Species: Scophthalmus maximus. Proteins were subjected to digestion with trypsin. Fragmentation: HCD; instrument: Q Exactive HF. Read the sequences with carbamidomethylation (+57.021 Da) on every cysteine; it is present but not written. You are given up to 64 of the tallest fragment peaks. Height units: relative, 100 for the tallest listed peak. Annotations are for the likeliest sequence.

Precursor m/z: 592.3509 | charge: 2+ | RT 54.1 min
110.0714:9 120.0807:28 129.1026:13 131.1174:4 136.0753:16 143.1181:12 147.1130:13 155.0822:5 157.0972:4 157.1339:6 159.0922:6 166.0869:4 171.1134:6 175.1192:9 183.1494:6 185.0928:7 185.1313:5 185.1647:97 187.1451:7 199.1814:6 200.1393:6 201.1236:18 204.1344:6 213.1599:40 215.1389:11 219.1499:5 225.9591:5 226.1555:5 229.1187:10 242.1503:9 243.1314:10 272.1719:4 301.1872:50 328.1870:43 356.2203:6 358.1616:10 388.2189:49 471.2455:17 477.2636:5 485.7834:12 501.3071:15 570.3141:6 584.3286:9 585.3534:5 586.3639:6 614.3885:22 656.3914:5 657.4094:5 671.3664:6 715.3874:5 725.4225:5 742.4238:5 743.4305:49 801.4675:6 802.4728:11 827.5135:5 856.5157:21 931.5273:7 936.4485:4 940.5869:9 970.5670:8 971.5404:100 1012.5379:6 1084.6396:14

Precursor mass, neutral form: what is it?
Evaluating 2 × (m/z − 1.00728) gives 1182.687 Da.

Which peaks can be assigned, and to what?
y1-H2O: 129.1026
y1: 147.1130
int(PG): 155.0822
int(SP-CO): 157.0972
int(SP): 185.0928
a2: 185.1647
int(IS): 201.1236
y2: 204.1344
b2: 213.1599
int(LD): 229.1187
y5-H2O^2: 242.1503
y3: 301.1872
b3: 328.1870
int(IEL): 356.2203
int(DIE): 358.1616
y4: 388.2189
int(LDIE): 471.2455
y5: 501.3071
b5: 570.3141
y6: 614.3885
y7-H2O: 725.4225
y7: 743.4305
y8: 856.5157
y9: 971.5404

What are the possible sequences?
VLDIELISPGK
Certainty: confident, 99%

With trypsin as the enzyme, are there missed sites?
Zero missed sites.

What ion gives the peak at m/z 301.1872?
m/z 301.1872 is labelled y3, which refers to the last 3 residues (PGK), charge 1+.